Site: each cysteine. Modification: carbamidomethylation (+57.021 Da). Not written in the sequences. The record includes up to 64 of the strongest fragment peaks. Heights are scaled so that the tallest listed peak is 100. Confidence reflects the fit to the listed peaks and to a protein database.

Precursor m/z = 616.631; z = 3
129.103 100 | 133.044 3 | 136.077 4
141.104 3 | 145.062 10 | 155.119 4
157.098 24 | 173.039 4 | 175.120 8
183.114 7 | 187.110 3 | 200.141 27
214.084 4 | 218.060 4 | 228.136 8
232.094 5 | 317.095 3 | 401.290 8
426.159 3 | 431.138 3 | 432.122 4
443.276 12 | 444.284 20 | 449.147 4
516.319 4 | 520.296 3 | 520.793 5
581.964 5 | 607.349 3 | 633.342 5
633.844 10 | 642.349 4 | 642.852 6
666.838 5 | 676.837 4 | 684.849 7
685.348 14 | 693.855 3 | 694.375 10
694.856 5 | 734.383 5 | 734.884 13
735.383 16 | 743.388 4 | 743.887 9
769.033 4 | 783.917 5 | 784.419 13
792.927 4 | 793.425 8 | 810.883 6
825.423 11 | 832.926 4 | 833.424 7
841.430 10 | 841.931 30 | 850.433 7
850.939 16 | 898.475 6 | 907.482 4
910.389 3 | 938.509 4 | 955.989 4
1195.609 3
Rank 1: NLCQHEQIMSYPSLK
Reliability: secure, 99%
Formula: C79H126N22O25S2; Backbone bonds with an ion: 8 of 14; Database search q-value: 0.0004; Protein match: DnaJ homolog subfamily C member 10 (LOC113497229, A0A7E5VWJ3)
Matched peaks: y1-H2O (129.103), immonium C(cam) (133.044), immonium Y (136.077), a2 (200.141), b2 (228.136), y4 (444.284), y5 (607.349), y11++ (666.838), y6 (694.375), y13++ (810.883), y7 (825.423), b7 (910.389), y8 (938.509), y10 (1195.609)

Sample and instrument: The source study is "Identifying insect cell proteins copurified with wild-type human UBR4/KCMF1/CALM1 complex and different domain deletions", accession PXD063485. Sample origin: Trichoplusia ni. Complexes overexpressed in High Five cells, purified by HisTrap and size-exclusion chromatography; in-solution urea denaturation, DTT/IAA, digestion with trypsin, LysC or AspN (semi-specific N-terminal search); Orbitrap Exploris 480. Recorded for this sample: strain: High Five cells; material: purified recombinant human UBR4/KCMF1/CALM1 complex with copurified insect proteins; extract: HisTrap affinity and size-exclusion purification. Proteolysis was carried out with trypsin. The mass spectrometer used was Orbitrap Exploris 480, with HCD as the fragmentation method.